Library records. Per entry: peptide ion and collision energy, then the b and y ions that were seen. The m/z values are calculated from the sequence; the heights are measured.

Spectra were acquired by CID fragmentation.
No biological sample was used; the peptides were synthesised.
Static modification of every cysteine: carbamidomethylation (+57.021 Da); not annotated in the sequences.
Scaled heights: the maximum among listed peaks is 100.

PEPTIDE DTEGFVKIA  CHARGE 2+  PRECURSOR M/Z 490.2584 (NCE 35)
{203.1390, 34} y2
{217.0819, 10} b2
{289.1891, 1} y5++
{331.2340, 30} y3
{346.1245, 6} b3
{382.2211, 6} y7++
{389.1925, 17} b7++
{403.1460, 4} b4
{430.3024, 27} y4
{445.7346, 43} b8++
{550.2144, 17} b5
{577.3708, 10} y5
{634.3923, 39} y6
{649.2828, 48} b6
{763.4349, 26} y7
{777.3777, 100} b7
{864.4825, 1} y8
{890.4618, 48} b8

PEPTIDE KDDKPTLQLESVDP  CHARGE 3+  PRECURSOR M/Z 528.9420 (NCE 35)
{180.0817, 1} b3++
{231.0975, 5} y2
{244.1292, 3} b2
{330.1660, 1} y3
{343.1794, 2} b6++
{359.1561, 3} b3
{417.1980, 2} y4
{463.7507, 4} b8++
{487.2511, 7} b4
{520.2928, 27} b9++
{546.2406, 1} y5
{584.8140, 3} b10++
{628.3301, 4} b11++
{659.3246, 3} y6
{671.3484, 5} y12++
{677.8643, 26} b12++
{685.3515, 1} b6
{728.8619, 3} y13++
{735.3777, 100} b13++
{787.3832, 1} y7
{798.4356, 2} b7
{900.4673, 1} y8
{926.4942, 1} b8
{1226.6627, 1} y11

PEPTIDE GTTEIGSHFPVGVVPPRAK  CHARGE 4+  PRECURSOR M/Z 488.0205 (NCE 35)
{147.1128, 1} y1
{159.0764, 2} b2
{190.1237, 1} y5+++
{218.1499, 1} y2
{223.1465, 1} y6+++
{236.1555, 1} y4++
{256.1693, 1} y7+++
{260.1241, 2} b3
{275.1765, 1} y8+++
{284.6819, 7} y5++
{308.1993, 1} y9+++
{334.2161, 2} y6++
{340.5502, 2} y10+++
{374.2510, 1} y3
{383.7503, 2} y7++
{389.1667, 2} b4
{389.5730, 2} y11+++
{392.1852, 1} b8++
{412.2610, 1} y8++
{435.2593, 3} y12+++
{461.7953, 4} y9++
{464.2700, 3} y13+++
{471.3038, 5} y4
{483.2771, 1} y14+++
{502.2508, 2} b5
{510.3217, 6} y10++
{514.2458, 1} b10++
{520.9718, 12} y15+++
{559.2722, 1} b6
{563.9860, 13} y16+++
{568.3566, 14} y5
{592.2908, 5} b12++
{597.6686, 100} y17+++
{601.6564, 1} b18+++
{631.3511, 4} y18+++
{646.3043, 1} b7
{652.3853, 1} y12++
{667.4250, 1} y6
{691.3591, 1} b14++
{695.9013, 1} y13++
{724.4120, 1} y14++
{766.4934, 1} y7
{783.3632, 1} b8
{788.4119, 1} b16++
{823.5148, 1} y8
{845.4754, 1} y16++
{901.9810, 1} b18++
{930.4316, 1} b9
{1019.6360, 1} y10

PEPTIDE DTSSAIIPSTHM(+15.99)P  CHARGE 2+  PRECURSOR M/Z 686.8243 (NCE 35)
{217.0819, 3} b2
{263.1060, 4} y2
{304.1139, 2} b3
{343.1523, 3} y6++
{391.1460, 3} b4
{400.1649, 8} y3
{456.2364, 6} y8++
{462.1831, 18} b5
{501.2126, 10} y4
{535.2710, 7} y10++
{575.2672, 81} b6
{578.7870, 11} y11++
{588.2446, 14} y5
{629.2926, 70} b12++
{629.3108, 70} y12++
{688.3512, 1} b7
{785.4039, 7} b8
{798.3815, 100} y7
{872.4360, 7} b9
{911.4655, 47} y8
{973.4836, 11} b10
{982.5026, 9} y9
{1069.5347, 8} y10
{1110.5426, 2} b11
{1156.5667, 3} y11
{1257.5780, 5} b12
{1257.6144, 5} y12

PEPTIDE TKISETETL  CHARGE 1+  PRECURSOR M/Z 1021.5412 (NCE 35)
{343.2340, 5} b3
{362.1922, 1} y3
{430.2660, 4} b4
{463.2399, 2} y4
{559.3086, 29} b5
{592.2825, 1} y5
{660.3563, 29} b6
{679.3145, 6} y6
{789.3989, 93} b7
{792.3986, 11} y7
{890.4465, 100} b8
{920.4935, 2} y8

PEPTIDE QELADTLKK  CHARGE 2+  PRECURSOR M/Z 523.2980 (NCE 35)
{147.1128, 2} y1
{245.1734, 1} y4++
{258.1085, 29} b2
{275.2078, 19} y2
{302.6869, 1} y5++
{338.2054, 4} y6++
{371.1925, 20} b3
{388.2918, 10} y3
{394.7475, 43} y7++
{442.2296, 6} b4
{450.2453, 19} b8++
{459.2687, 12} y8++
{489.3395, 100} y4
{557.2566, 20} b5
{604.3665, 50} y5
{658.3043, 6} b6
{675.4036, 68} y6
{771.3883, 23} b7
{788.4876, 97} y7
{899.4833, 37} b8
{917.5302, 18} y8

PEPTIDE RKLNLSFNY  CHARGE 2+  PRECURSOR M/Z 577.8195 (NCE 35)
{182.0812, 5} y1
{285.2033, 3} b2
{296.1241, 29} y2
{313.2108, 1} b5++
{356.7269, 3} b6++
{398.2874, 9} b3
{430.2610, 11} b7++
{443.1925, 11} y3
{487.2825, 100} b8++
{512.3303, 25} b4
{530.2245, 9} y4
{625.4144, 41} b5
{643.3086, 5} y5
{712.4464, 32} b6
{757.3515, 3} y6
{859.5148, 74} b7
{870.4356, 3} y7
{973.5578, 8} b8
{998.5306, 1} y8